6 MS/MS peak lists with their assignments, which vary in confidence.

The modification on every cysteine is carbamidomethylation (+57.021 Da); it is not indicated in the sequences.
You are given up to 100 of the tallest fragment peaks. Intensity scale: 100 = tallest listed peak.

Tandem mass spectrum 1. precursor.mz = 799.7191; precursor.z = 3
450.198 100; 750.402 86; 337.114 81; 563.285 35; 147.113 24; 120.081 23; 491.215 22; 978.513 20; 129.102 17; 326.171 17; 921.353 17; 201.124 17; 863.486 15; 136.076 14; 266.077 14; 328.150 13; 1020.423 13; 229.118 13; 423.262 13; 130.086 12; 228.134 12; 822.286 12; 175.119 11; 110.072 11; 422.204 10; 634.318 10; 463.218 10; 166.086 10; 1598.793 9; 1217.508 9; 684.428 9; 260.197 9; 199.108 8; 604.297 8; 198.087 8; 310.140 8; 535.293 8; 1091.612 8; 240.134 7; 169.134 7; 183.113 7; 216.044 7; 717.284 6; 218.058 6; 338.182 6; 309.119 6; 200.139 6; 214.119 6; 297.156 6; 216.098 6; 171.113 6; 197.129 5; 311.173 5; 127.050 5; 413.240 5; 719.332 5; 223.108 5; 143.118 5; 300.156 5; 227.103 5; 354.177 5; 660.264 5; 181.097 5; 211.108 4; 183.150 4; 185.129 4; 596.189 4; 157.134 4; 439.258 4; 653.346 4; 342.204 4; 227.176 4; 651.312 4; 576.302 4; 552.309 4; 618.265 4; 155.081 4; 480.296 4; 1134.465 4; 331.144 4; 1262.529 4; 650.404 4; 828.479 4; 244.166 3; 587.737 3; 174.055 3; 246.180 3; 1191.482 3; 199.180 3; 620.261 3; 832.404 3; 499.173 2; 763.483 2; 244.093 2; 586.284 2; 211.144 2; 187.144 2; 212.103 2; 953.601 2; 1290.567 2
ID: LNDDNPEVVNTALDIPTEYLK and an aluminium ion in place of three protons (+23.958 Da), position not fixed by the fragments (highly likely)
Source protein: HEAT repeat-containing protein 1 (LOC118273315, A0A9R0DAE5); Position in protein: 523-543; Taxon: Spodoptera frugiperda
Explained peaks: 750.40 = y6, 147.11 = y1, 491.22 = PTEY internal, 978.51 = y8, 129.10 = y1-H2O, 326.17 = PEV internal, 921.35 = b8, 863.49 = y7, 136.08 = immonium Y, 328.15 = PTE internal, 1020.42 = b9, 423.26 = y3, 130.09 = y1-NH3, 228.13 = b2, 822.29 = b7, 1217.51 = b11-H2O, 260.20 = y2, 604.30 = PTEYL internal, 310.14 = PTE-H2O internal, 200.14 = a2, 413.24 = ALDI internal, 300.16 = ALD internal, 211.11 = b2-NH3, 596.19 = b5, 439.26 = LDIP internal, 653.35 = y5, 342.20 = LDI internal, 552.31 = y4, 1134.47 = b10

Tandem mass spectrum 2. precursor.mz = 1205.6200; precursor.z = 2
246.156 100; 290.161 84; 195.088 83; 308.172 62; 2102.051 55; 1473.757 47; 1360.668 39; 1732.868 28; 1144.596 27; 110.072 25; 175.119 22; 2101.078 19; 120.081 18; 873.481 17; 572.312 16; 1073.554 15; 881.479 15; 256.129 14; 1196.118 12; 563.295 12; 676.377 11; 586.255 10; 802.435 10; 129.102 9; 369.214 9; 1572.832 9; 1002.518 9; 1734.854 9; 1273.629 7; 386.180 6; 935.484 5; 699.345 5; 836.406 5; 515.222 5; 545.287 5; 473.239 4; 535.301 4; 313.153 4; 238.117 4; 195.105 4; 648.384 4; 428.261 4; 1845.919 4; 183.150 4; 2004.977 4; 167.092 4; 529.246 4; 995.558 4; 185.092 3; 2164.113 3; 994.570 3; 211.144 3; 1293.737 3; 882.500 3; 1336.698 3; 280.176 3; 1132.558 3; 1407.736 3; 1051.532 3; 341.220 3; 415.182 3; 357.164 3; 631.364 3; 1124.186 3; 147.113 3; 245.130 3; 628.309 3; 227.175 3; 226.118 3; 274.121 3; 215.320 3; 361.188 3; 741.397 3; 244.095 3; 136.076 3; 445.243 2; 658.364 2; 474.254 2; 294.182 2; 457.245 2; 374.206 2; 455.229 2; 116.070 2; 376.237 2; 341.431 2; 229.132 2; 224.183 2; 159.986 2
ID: HGLPSALCVLSEAAEATAGVLDAR as its M+2 isotope (almost certain)
Residues whose order the peaks leave open: H1-G2, P4-A6, T17-L21
Explained peaks: 246.16 = y2, 290.16 = b3-H2O, 195.09 = b2, 308.17 = b3, 1473.76 = y15, 1360.67 = y14, 1732.87 = y17, 1144.60 = y12, 110.07 = immonium H, 175.12 = y1, 2101.08 = y21, 873.48 = y9, 1073.55 = y11, 256.13 = PSA internal, 1196.12 = precursor-NH3²⁺, 563.30 = b6, 676.38 = b7, 802.44 = y8, 369.21 = LPSA internal, 1572.83 = y16, 1002.52 = y10, 1273.63 = y13, 935.48 = b9, 836.41 = b8, 545.29 = b6-H2O, 535.30 = a6, 238.12 = PSA-H2O internal, 648.38 = a7, 1845.92 = y18, 183.15 = LP-CO internal, 167.09 = a2, 529.25 = PSALC internal, 185.09 = PS internal, 211.14 = LP internal, 280.18 = a3, 341.22 = AGVL internal, 628.31 = y13-H2O²⁺, 274.12 = LC internal, 361.19 = y3, 658.36 = b7-H2O, 474.25 = b5-H2O, 457.25 = y4-NH3, 229.13 = y2-NH3

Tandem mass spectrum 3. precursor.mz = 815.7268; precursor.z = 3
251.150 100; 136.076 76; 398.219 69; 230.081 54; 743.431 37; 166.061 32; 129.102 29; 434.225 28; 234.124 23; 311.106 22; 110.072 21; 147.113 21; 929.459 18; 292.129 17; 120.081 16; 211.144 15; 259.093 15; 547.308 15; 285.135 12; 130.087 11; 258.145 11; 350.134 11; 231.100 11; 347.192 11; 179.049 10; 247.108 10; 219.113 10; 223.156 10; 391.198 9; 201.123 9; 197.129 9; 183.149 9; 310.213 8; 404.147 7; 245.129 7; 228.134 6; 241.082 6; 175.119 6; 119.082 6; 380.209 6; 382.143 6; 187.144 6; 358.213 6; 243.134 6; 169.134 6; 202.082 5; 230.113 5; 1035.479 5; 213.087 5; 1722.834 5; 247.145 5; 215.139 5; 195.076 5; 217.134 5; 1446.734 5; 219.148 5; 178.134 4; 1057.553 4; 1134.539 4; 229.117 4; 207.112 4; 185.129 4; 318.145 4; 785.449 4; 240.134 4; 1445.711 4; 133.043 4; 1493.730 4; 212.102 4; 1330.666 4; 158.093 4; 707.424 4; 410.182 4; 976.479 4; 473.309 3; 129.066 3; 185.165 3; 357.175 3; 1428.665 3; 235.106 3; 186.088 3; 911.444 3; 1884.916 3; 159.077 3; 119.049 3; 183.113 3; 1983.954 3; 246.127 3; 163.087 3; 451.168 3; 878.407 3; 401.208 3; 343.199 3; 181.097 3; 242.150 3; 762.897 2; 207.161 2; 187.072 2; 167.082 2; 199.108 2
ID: EEYADLTQYCLKPDEDNVLK as its M+2 isotope (highly likely)
Residues whose order the peaks leave open: Y3-L6, T7-Q8, C10-L11, P13-D16, N17-L19
Explained peaks: 136.08 = immonium Y, 129.10 = y1-H2O, 147.11 = y1, 929.46 = y8, 259.09 = b2, 130.09 = y1-NH3, 231.10 = a2, 404.15 = b3-H2O, 241.08 = b2-H2O, 1722.83 = y14, 1057.55 = y9, 133.04 = immonium C(cam), 1493.73 = y12, 1330.67 = y11, 473.31 = y4, 911.44 = y8-H2O

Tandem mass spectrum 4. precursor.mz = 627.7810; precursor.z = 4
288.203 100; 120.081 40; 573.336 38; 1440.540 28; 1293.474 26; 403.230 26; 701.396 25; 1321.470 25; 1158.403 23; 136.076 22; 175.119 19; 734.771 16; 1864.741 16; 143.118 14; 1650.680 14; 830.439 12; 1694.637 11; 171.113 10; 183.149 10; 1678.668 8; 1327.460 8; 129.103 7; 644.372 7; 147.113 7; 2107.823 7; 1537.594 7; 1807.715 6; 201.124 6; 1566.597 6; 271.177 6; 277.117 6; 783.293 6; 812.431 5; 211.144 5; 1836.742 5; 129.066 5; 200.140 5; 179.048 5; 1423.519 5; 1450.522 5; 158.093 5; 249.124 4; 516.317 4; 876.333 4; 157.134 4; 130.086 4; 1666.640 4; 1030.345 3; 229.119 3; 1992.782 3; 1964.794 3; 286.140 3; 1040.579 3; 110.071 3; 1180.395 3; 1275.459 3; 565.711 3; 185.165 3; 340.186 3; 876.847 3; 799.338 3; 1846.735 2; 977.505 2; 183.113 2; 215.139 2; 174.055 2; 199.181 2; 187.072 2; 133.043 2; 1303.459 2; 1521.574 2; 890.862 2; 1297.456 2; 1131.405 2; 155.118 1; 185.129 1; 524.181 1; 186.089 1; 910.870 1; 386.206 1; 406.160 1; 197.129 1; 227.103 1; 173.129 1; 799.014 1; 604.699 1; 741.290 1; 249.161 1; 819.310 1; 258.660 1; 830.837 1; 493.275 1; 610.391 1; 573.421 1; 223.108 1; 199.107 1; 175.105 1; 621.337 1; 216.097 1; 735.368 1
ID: LGSENTCTEQYFPLEGAGIDLR, carrying a calcium ion in place of two protons (+37.947 Da) at an undetermined site (highly likely)
Explained peaks: 288.20 = y2, 120.08 = immonium F, 573.34 = y5, 1293.47 = a11, 403.23 = y3, 701.40 = y7, 1321.47 = b11, 1158.40 = b10, 136.08 = immonium Y, 175.12 = y1, 1864.74 = b16, 143.12 = a2, 1650.68 = a14, 830.44 = y8, 171.11 = b2, 183.15 = PL-CO internal, 1678.67 = b14, 644.37 = y6, 1807.72 = b15, 201.12 = ID-CO internal, 271.18 = y2-NH3, 812.43 = y8-H2O, 211.14 = PL internal, 1836.74 = a16, 129.07 = GA internal, 1450.52 = b12-H2O, 158.09 = y1-NH3, 516.32 = y4, 1030.35 = b9, 229.12 = ID internal, 1992.78 = b18, 1964.79 = a18, 286.14 = GID internal, 1040.58 = y10, 340.19 = PLE internal, 1846.74 = b16-H2O, 187.07 = EG internal, 133.04 = immonium C(cam), 1303.46 = b11-H2O, 186.09 = GAG internal, 386.21 = y3-NH3, 258.66 = y4²⁺, 216.10 = NT internal

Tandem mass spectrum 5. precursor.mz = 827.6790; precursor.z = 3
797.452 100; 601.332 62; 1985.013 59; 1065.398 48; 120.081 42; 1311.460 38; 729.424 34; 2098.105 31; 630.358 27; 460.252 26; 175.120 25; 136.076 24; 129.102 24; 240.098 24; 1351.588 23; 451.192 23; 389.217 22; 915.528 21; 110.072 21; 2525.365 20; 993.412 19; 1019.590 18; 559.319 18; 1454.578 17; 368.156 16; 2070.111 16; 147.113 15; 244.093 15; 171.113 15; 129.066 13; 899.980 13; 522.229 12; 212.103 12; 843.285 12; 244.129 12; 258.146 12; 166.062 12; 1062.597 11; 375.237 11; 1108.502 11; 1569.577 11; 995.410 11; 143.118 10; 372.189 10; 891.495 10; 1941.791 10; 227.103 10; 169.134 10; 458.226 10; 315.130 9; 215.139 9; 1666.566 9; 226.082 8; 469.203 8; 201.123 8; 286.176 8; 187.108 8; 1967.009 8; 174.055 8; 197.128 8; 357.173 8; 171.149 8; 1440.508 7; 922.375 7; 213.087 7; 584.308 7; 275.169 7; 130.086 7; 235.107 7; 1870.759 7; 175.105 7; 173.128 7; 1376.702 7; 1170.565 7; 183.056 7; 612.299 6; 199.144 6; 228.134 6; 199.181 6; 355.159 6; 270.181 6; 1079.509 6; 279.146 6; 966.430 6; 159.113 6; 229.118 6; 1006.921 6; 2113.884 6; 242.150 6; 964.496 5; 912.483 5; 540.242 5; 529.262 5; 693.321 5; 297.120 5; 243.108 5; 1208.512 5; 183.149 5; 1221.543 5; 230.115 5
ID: KEEDSDDDSDSSEEDALDTHIK as its M+1 isotope (about even)
Explained peaks: 797.45 = y7, 129.10 = y1-H2O, 110.07 = immonium H, 147.11 = y1, 258.15 = b2, 130.09 = y1-NH3, 1170.57 = y10, 912.48 = y8

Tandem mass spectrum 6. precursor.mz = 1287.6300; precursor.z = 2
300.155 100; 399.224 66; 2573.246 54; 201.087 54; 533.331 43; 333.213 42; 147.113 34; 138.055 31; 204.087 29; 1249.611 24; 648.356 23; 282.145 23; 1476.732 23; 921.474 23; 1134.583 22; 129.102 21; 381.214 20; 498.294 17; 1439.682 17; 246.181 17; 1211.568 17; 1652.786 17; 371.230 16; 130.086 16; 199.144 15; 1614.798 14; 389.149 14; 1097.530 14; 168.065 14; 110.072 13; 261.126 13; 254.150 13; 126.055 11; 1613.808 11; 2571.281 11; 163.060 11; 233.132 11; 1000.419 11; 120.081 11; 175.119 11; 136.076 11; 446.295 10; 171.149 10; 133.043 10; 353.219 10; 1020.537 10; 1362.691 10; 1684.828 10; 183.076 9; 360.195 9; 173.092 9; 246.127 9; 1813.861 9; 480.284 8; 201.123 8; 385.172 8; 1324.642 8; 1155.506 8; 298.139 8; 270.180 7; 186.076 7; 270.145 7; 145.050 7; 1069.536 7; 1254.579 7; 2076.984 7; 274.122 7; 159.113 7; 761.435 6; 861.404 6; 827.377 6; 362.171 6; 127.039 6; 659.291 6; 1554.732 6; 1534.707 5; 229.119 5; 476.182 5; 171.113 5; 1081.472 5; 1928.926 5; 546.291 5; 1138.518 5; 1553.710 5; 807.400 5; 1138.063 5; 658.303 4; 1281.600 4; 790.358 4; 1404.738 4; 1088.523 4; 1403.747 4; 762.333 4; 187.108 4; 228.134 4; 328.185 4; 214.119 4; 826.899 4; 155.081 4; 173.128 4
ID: EAVVVFDEAHNIDNVCIDSLSVK as its M+1 isotope (almost certain)
Source protein: General transcription and DNA repair factor IIH helicase subunit XPD (LOC118274303, A0A2H1VL16); Position in protein: 228-250; Taxon: Spodoptera frugiperda; Residues whose order the peaks leave open: E1-A2, F6-D7
Explained peaks: 300.16 = b3, 399.22 = b4, 2573.25 = precursor, 201.09 = b2, 533.33 = y5, 333.21 = y3, 147.11 = y1, 1249.61 = y11, 648.36 = y6, 282.15 = b3-H2O, 1476.73 = y13, 921.47 = y8, 1134.58 = y10, 129.10 = y1-H2O, 381.21 = b4-H2O, 498.29 = b5, 1439.68 = b13, 246.18 = y2, 1211.57 = b11, 1652.79 = b15, 371.23 = a4, 130.09 = y1-NH3, 199.14 = VV internal, 1614.80 = y14 13C, 389.15 = CID internal, 1097.53 = b10, 110.07 = immonium H, 1613.81 = y14, 120.08 = immonium F, 446.30 = y4, 171.15 = VV-CO internal, 133.04 = immonium C(cam), 1020.54 = y9, 1362.69 = y12, 1684.83 = y15, 183.08 = b2-H2O, 173.09 = a2, 246.13 = CI-CO internal, 1813.86 = y16, 480.28 = b5-H2O, 201.12 = SL internal, 1324.64 = b12, 270.18 = AVV internal, 1069.54 = a10, 274.12 = CI internal, 159.11 = SV-CO internal, 761.44 = y7, 362.17 = VFD internal, 229.12 = ID internal, 476.18 = CIDS internal, 171.11 = AV internal, 1553.71 = b14, 807.40 = y14²⁺, 187.11 = SV internal, 228.13 = NI internal, 214.12 = NV internal, 826.90 = b15²⁺, 173.13 = SL-CO internal

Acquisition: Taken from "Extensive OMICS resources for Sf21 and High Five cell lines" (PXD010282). Species in the dataset: Spodoptera frugiperda and Trichoplusia ni. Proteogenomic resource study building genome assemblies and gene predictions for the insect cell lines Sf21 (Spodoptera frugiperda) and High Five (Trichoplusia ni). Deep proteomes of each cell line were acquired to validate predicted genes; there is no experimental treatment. Proteins were proteolysed with trypsin. Note that fragments of known charge are reported as if singly charged.